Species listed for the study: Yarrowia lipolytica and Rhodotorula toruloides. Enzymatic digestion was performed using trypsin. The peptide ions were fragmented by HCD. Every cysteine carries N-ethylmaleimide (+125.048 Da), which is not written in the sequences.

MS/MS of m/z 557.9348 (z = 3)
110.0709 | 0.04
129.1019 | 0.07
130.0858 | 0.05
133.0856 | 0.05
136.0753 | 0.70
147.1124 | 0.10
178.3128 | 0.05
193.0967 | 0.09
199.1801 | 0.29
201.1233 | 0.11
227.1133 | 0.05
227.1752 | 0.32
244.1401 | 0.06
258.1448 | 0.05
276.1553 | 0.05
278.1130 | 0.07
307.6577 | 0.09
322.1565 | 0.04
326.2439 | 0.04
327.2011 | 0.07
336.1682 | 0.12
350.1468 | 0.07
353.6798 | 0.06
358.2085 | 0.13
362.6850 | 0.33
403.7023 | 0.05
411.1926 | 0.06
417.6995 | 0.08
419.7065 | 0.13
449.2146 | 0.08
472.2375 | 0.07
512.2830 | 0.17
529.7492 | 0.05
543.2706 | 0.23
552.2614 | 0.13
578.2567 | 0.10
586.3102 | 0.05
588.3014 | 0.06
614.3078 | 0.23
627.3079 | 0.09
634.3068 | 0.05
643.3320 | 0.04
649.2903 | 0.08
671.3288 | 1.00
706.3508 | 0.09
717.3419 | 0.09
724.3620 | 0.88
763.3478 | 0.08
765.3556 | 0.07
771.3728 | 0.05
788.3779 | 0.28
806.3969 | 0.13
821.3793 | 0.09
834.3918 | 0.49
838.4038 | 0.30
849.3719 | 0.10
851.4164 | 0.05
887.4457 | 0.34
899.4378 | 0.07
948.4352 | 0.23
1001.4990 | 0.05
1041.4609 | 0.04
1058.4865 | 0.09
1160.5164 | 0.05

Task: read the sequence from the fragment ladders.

The neutral mass calculated from the precursor m/z 557.9348 and charge 3+ is 1670.783 Da.

y ladder as read from the C-terminus, with water plus a proton (19.018) as the base:
y1 147.1124: +128.0946 = K
y2 276.1553: +129.0429 = E
y4 512.2830: +236.1277 = a gap that fits H + V (order open)
y5 627.3079: +115.0249 = D
y6 724.3620: +97.0541 = P
y7 838.4038: +114.0418 = N
y9 1058.4865: +220.0827 = a gap that fits G + Y (order open)
From the final y ion to the whole peptide (MH+): 613.30 = a stretch that the mass alone does not identify

The b ladder begins at 1.007 (a proton) and is read from the N-terminus:
b2 244.1401: +243.1328 = a gap that fits D + K, or R + S (order open)
b4 472.2375: +228.0974 = a gap that fits D + L/I, or E + V, or M + P, or N + N (order open)
b5 543.2706: +71.0331 = A
b6 614.3078: +71.0372 = A
b7 671.3288: +57.0210 = G
b8 834.3918: +163.0630 = Y
b9 948.4352: +114.0434 = N
b11 1160.5164: +212.0812 = a gap that fits D + P (order open)

Reading, N- to C-terminus: (243.1328 Da)(228.0974 Da)AAGYNPD(236.1277 Da)EK (unresolved stretches are given as masses).

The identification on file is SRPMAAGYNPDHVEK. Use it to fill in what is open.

243.1328 Da is SR, whose residues add up to 243.133.
228.0974 Da is PM, whose residues add up to 228.093.
236.1277 Da is HV, whose residues add up to 236.127.
Its calculated mass is 1670.783 Da, and the precursor gives 1670.783.

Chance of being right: 0.99
Interpreted peaks: 110.0709 is imm. H, 129.1019 is y(1)-H2O, 130.0858 is y(1)-NH3, 136.0753 is imm. Y, 147.1124 is y(1), 227.1133 is b(2)-NH3, 244.1401 is b(2), 258.1448 is y(2)-H2O, 276.1553 is y(2), 278.1130 is int. YN, 307.6577 is b(6)++, 336.1682 is b(7)++, 350.1468 is int. PDH, 353.6798 is y(6)-H2O++, 362.6850 is y(6)++, 411.1926 is y(7)-NH3++, 417.6995 is b(8)++, 419.7065 is y(7)++, 449.2146 is int. PDHV, 472.2375 is b(4), 512.2830 is y(4), 529.7492 is y(9)++, 543.2706 is b(5), 552.2614 is prec-NH3+++, 578.2567 is int. PDHVE, 586.3102 is a(6), 614.3078 is b(6), 627.3079 is y(5), 643.3320 is a(7), 649.2903 is b(12)++, 671.3288 is b(7), 706.3508 is y(6)-H2O, 724.3620 is y(6), 763.3478 is b(14)++, 806.3969 is a(8), 821.3793 is y(7)-NH3, 834.3918 is b(8), 838.4038 is y(7), 948.4352 is b(9), 1041.4609 is y(9)-NH3, 1058.4865 is y(9), 1160.5164 is b(11)